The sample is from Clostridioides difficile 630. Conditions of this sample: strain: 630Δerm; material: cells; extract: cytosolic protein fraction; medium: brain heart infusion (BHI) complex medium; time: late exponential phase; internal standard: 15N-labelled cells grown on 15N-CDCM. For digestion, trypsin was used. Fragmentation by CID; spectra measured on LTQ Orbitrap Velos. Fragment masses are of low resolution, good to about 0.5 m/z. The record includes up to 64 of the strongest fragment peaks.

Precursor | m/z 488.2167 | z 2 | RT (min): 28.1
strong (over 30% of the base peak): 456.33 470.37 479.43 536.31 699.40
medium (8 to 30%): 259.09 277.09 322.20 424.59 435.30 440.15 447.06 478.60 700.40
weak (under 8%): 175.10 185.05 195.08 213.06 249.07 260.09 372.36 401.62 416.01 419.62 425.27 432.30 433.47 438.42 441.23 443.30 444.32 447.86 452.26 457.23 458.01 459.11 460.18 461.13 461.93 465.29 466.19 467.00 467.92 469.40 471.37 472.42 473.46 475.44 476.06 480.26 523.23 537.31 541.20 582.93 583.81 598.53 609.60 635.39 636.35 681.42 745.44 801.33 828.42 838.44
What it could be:
1. M(+15.99)EYTLM(+15.99)R: 0.99
Modified residues: oxidation on M1 and oxidation on M6
Calculated monoisotopic mass: 974.4201 Da
Precursor mass error: -1.3 ppm
Share of listed intensity explained: 46%
Taxon: Clostridioides difficile
Marked peaks: y1 (175.10), a2 (249.07), b2-H2O (259.09), b2 (277.09), y2 (322.20), y3 (435.30), b3 (440.15), b3 isotope (441.23), precursor-H2O(2+) (479.43), y4 (536.31), y4 isotope (537.31), b4 (541.20), b5-H2O (636.35), y5-H2O (681.42), y5 (699.40), y5 isotope (700.40), b6 (801.33), y6 (828.42)